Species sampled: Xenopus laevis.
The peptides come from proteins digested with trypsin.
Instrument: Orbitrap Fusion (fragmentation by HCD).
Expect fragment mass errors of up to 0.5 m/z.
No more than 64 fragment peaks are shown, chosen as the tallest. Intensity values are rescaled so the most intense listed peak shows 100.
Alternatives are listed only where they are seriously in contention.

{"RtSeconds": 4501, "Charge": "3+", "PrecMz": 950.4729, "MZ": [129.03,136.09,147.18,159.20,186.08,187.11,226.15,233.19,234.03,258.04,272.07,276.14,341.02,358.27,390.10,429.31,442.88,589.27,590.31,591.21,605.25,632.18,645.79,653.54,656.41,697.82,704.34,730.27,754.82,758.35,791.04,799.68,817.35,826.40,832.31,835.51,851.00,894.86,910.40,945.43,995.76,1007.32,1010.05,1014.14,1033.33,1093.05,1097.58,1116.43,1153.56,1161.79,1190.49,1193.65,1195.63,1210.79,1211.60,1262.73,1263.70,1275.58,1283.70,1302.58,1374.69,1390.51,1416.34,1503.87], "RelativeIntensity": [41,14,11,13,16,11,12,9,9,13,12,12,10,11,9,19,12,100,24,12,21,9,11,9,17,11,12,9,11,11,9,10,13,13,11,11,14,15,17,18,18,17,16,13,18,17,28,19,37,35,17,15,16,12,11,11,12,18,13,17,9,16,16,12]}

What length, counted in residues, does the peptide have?
Its length is 29 residues.

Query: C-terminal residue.
Lysine (K).

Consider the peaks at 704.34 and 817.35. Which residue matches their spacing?
They sit 113.01 apart, and that matches leucine or isoleucine (L/I) (residue mass 113.08).

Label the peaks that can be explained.
y1 147.18, y2 276.14, y4 390.10, y6 605.25, y7 704.34, y8 817.35, y13 1262.73, y15 1503.87, y22^2 1097.58, y23^2 1161.79, b2 186.08, b5 429.31, b7 656.41, b15^2 730.27, y2-H2O 258.04, y1-H2O or b3^2 129.03, b19^2 or y18^2 894.86

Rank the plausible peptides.
1) ANADGVQGNFSGDLLQSGGMLIVSKGGEK: almost certain

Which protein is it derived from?
Prostamide/prostaglandin F synthase (prxl2b, Q6AZG8), residues 129 to 157.

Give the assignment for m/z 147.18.
The annotation at m/z 147.18 is y1, which stands for the last residue (K), charge 1+.

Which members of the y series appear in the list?
y1, y2, y4, y6, y7, y8, y13, y15, y22 and y23.

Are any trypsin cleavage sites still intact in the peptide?
Missed cleavage count: 1; located after K25.